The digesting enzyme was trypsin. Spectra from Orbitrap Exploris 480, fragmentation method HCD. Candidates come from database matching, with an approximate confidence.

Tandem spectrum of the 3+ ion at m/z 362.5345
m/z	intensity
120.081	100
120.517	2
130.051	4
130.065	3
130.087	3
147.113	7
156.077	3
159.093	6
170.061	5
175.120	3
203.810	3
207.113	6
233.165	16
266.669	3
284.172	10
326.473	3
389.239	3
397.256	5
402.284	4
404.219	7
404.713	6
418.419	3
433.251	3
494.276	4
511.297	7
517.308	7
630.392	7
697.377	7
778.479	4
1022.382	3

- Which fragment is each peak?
    147.113 y1 +K
  284.172 y2 +H
  397.256 y3 +I
  511.297 y4 +N
  697.377 y5 +W
  130.087 y1-NH3
  494.276 y4-NH3
  404.713 y6-NH3²⁺
  233.165 a2
  120.081 immonium F
  159.093 immonium W

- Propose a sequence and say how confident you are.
  FIQWNIHK (very high)

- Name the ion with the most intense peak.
  The peak at m/z 120.081 is assigned to immonium F, which represents the immonium ion of phenylalanine.